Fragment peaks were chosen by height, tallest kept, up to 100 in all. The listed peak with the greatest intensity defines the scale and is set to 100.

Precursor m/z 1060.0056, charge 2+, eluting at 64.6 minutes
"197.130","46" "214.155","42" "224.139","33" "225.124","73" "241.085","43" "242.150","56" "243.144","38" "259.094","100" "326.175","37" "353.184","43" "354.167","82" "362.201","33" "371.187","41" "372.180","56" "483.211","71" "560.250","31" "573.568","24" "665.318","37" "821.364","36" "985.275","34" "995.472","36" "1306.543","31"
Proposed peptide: QLEELSLQVEEDETNKTN
Certainty: about even, 60%
Lower-ranked matches: n/a
Measured neutral mass: 2117.997 Da
Ions assigned: [(214.155, "a2"), (224.139, "b2-18"), (225.124, "b2-17"), (242.150, "b2"), (243.144, "int. NK"), (259.094, "int. EE"), (353.184, "b3-18"), (354.167, "b3-17"), (362.201, "y3"), (371.187, "b3"), (483.211, "b4-17"), (821.364, "y7")]

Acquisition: Organisms in this study: Streptococcus pneumoniae TIGR4 and Streptococcus pneumoniae D39. Conditions of this sample: strain: TIGR4; genotype: wild type; material: cell lysate; extract: size-exclusion fractions 4-5, >10 kDa, SDS-PAGE band. The protein sample was treated with trypsin for digestion. Spectra from Q Exactive HF.